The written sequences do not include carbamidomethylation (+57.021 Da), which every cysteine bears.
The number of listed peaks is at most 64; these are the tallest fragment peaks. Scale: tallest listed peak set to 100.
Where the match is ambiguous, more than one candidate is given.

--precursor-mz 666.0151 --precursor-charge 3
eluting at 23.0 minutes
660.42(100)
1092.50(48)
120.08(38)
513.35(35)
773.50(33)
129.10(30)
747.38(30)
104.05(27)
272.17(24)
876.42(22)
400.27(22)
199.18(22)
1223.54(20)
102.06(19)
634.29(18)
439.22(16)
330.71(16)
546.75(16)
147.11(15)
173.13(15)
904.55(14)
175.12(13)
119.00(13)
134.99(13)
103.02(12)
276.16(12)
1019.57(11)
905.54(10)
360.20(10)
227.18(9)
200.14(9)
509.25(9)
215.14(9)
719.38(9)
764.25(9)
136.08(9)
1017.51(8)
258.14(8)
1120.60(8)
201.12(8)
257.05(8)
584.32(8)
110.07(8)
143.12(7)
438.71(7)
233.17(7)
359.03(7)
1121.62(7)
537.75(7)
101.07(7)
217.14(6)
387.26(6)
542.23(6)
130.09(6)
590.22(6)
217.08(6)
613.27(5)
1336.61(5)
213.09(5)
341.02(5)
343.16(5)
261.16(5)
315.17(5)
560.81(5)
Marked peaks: 660.42 -> y5, 1092.50 -> b10, 120.08 -> immonium F, 513.35 -> y4, 773.50 -> y6, 747.38 -> b7, 104.05 -> immonium M, 272.17 -> y2, 876.42 -> b8, 400.27 -> y3, 1223.54 -> b11, 102.06 -> immonium E, 634.29 -> b6, 330.71 -> y5^2+, 546.75 -> b10^2+, 904.55 -> y7, 175.12 -> y1, 1019.57 -> y8, 719.38 -> a7, 438.71 -> b8^2+, 233.17 -> IF-CO internal, 537.75 -> b10-H2O^2+, 387.26 -> y6^2+, 217.08 -> TD internal, 1336.61 -> b12, 261.16 -> IF internal, 560.81 -> y9^2+
Likeliest peptide: FRDGTGLETDMIFLKPR
Certainty: 99%
Runners-up: -
Formula: C89H142N24O26S
Monoisotopic mass: 1995.0248 Da
Cleavages seen: 11 of 16
Measured neutral mass: 1995.023 Da

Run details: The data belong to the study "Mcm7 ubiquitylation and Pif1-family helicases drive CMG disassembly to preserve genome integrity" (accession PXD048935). Sample: Saccharomyces cerevisiae. IgG bead immunoprecipitation from S-phase yeast extracts; SDS-PAGE on 4-12% Bis-Tris gels; each lane cut into 40 slices, trypsin digested (GeLC40); LC-MS/MS on Orbitrap Exploris 480; Scaffold analysis. Conditions of this sample: strain: W303 background; material: cell extract immunoprecipitate; time: mid S-phase; extract: IgG immunoprecipitation, gel lane cut into 40 slices. Enzymatic digestion was performed using trypsin. The instrument was Orbitrap Exploris 480.